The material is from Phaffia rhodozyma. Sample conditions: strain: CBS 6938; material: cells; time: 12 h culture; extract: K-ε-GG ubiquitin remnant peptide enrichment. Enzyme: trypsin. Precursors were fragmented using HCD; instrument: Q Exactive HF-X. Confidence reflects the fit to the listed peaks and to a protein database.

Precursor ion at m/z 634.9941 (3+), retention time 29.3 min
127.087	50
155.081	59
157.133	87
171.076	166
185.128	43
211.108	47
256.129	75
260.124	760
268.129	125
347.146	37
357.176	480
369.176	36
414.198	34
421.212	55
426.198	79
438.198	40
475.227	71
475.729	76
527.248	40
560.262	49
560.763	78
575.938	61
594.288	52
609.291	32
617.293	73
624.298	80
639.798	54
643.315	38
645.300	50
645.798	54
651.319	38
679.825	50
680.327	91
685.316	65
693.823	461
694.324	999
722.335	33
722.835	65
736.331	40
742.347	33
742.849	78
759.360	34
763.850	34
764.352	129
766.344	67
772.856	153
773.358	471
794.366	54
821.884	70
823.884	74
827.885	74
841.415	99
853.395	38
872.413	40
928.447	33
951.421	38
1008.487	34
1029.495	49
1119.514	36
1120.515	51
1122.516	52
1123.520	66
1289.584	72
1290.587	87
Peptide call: ALGNIYK[+114.0429]TSPTGGSSHAK 90%
Mods: a diglycine remnant of ubiquitin on K7
Elemental formula: C81H131N25O28
Calculated monoisotopic mass: 1901.9595 Da
Error: +0.5 ppm
Bond coverage: 5 of 17
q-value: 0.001
From protein: 40s ribosomal protein s23 (A0A0F7SK38)
Neutral mass: 1901.960 Da
Explained peaks:
127.087	50 unknown
155.081	59 unknown
157.133	87 a2
171.076	166 unknown
185.128	43 b2
211.108	47 unknown
256.129	75 unknown
260.124	760 unknown
268.129	125 unknown
347.146	37 unknown
357.176	480 unknown
369.176	36 unknown
414.198	34 unknown
421.212	55 y9²⁺
426.198	79 unknown
438.198	40 unknown
475.227	71 unknown
475.729	76 unknown
527.248	40 unknown
560.262	49 unknown
560.763	78 unknown
575.938	61 unknown
594.288	52 unknown
609.291	32 unknown
617.293	73 unknown
624.298	80 unknown
639.798	54 unknown
643.315	38 y7
645.300	50 unknown
645.798	54 unknown
651.319	38 unknown
679.825	50 unknown
680.327	91 unknown
685.316	65 unknown
693.823	461 unknown
694.324	999 unknown
722.335	33 unknown
722.835	65 unknown
736.331	40 unknown
742.347	33 unknown
742.849	78 unknown
759.360	34 unknown
763.850	34 unknown
764.352	129 unknown
766.344	67 unknown
772.856	153 unknown
773.358	471 unknown
794.366	54 unknown
821.884	70 unknown
823.884	74 unknown
827.885	74 unknown
841.415	99 y9
853.395	38 unknown
872.413	40 unknown
928.447	33 y10
951.421	38 unknown
1008.487	34 unknown
1029.495	49 y11
1119.514	36 unknown
1120.515	51 unknown
1122.516	52 unknown
1123.520	66 unknown
1289.584	72 unknown
1290.587	87 unknown